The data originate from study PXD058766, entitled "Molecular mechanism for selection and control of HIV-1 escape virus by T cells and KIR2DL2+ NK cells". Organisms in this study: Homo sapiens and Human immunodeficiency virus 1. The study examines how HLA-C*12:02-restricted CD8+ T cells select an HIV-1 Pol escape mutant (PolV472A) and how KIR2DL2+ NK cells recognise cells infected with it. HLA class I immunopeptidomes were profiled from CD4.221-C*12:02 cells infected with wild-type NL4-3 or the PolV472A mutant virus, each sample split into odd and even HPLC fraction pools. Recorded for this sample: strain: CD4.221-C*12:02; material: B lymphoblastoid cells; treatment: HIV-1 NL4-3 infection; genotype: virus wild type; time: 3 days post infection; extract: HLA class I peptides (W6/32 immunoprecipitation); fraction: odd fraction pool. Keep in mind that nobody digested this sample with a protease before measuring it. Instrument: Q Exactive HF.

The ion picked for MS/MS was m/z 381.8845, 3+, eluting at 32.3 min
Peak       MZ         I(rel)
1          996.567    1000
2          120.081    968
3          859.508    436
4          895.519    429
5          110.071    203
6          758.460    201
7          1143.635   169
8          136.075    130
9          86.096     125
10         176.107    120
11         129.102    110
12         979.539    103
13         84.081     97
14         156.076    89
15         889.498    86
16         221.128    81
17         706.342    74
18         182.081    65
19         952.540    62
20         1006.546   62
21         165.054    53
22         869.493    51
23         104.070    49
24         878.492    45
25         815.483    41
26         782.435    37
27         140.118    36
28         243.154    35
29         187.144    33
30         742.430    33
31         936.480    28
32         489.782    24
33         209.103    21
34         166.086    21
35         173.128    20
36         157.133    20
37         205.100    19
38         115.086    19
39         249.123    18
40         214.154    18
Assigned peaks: 156.076 y1 +H, 782.435 y6, 895.519 y7 +I, 996.567 y8 +T, 249.123 b2 +FT, 889.498 b7, 878.492 y7-NH3, 979.539 y8-NH3, 489.782 y8-H2O(2+), 221.128 a2, 1143.635 prec, 86.096 imm L/I, 110.071 imm H, 120.081 imm F
Suggested sequence: FTIRNTRVH (0.99)
Modifications: none; Elemental formula: C50H82N18O13; Theoretical neutral mass: 1142.6309 Da; Matched intensity: 65%; Backbone bonds with an ion: 5 of 8; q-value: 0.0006; Source protein: BTB/POZ domain-containing protein KCTD6 (KCTD6, Q8NC69); Position in protein: 203-211; Species: Homo sapiens; Observed mass: 1142.632 Da